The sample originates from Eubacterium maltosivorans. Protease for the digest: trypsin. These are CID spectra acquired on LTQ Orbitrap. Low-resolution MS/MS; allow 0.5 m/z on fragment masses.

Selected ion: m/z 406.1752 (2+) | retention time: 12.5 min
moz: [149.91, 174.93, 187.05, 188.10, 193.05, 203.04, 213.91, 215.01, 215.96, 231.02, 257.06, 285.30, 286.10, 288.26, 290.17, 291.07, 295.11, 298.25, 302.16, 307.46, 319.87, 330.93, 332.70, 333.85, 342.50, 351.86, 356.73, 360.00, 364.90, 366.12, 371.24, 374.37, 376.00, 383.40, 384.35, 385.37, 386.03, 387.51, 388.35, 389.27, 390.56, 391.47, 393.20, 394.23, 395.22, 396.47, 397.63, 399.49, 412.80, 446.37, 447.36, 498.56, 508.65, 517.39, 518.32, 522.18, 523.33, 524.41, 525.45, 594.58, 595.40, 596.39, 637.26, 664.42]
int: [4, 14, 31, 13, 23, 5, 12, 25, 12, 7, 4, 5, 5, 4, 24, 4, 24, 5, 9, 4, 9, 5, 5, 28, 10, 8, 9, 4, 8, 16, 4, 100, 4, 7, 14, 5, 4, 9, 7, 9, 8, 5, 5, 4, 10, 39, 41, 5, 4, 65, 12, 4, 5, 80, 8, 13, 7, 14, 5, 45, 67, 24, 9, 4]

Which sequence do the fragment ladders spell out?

The precursor's neutral mass is 810.336 Da, given m/z 406.1752 and charge 2+.

y series, read from the C-terminus, beginning at water plus a proton (19.018):
y2 290.17: +271.15 = a mass that would fit C(+71.04) + P, or D + R
y3 389.27: +99.10 = V
y4 446.37: +57.10 = G
y5 517.39: +71.02 = A
y6 664.42: +147.03 = a gap consistent with F, or M(+15.99)
Subtracting the last y ion from MH+: 146.92 = a gap consistent with F, or M(+15.99)

Here is the b series, read from the N-terminus and starting from a proton (1.007):
b2 295.11: +294.10 = a mass that would fit F + F, or F + M(+15.99), or M + Y, or M(+15.99) + M(+15.99)
b3 366.12: +71.01 = A
b ion 522.18: +156.06 = a mass that would fit R, or G + V
b ion 637.26: +115.08 = D
From the last b ion to the whole peptide (MH+ - H2O): 156.07 = R

Combined: <gap 146.92><gap 147.03>AGVDR. These steps give only the mass of each gap.

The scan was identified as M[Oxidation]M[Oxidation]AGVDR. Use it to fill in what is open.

146.92 Da is M[Oxidation], whose residues add up to 147.035.
147.03 Da is M[Oxidation], whose residues add up to 147.035.
The peptide's calculated mass is 810.336 Da.

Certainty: near certain
Assigned peaks: 517.39 y5 | 446.37 y4 | 397.63 precursor-H2O 2+ | 290.17 y2 | 295.11 b2 | 366.12 b3 | 522.18 b5 | 447.36 y4 M+1 | 389.27 y3 | 637.26 b6 | 518.32 y5 M+1 | 332.70 y6 2+ | 371.24 y3-H2O | 664.42 y6